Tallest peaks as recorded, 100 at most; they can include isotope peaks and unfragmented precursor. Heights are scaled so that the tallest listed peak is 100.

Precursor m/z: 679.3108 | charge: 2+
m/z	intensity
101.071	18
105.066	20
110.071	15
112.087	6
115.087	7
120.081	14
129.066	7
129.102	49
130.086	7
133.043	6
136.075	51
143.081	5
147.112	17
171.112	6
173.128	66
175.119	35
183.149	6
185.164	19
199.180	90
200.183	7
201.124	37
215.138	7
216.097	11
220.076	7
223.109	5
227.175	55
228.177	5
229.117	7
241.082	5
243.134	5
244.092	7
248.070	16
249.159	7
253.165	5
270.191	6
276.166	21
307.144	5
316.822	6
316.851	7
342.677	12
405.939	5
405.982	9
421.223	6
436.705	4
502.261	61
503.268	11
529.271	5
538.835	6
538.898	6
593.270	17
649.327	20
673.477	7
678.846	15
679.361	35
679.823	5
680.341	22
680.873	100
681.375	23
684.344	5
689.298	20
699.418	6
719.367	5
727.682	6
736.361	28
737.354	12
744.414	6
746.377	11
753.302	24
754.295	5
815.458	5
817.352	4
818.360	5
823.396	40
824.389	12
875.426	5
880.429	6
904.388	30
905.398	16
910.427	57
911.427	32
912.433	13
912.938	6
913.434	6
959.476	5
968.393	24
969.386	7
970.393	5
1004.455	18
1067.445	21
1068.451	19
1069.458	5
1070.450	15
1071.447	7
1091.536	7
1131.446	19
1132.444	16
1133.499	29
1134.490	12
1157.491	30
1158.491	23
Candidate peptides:
#1 SLSC[Carbamidomethyl]SSSFPETR, 90%
Modified residues: carbamidomethylation on C4
Molecular formula: C55H88N16O22S
Cleavages seen: 9 of 11
Source protein: Microtubule-associated serine/threonine-protein kinase 4 (MAST4, O15021)
Position in protein: 2458-2469
Species: Homo sapiens
Order taken from the database: S1-L2, P9-E10
Fragment assignments: 173.128 is a2 | 502.261 is y4 | 910.427 is y8 | 823.396 is y7 | 201.124 is b2 | 175.119 is y1 | 911.427 is y8 M+1 | 1157.491 is y10 | 736.361 is y6 | 1158.491 is y10 M+1 | 276.166 is y2 | 649.327 is y5 | 1070.450 is y9 | 120.081 is immonium F | 912.433 is y8 M+2 | 503.268 is y4 M+1 | 1071.447 is y9 M+1 | 913.434 is y8 M+3 | 112.087 is immonium R-NH3 | 133.043 is immonium C(cam)

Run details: This sample is of Homo sapiens origin. The sample: material: cell line; strain: OVCA433. Peptides were produced with trypsin as the protease. Fragmentation used: HCD.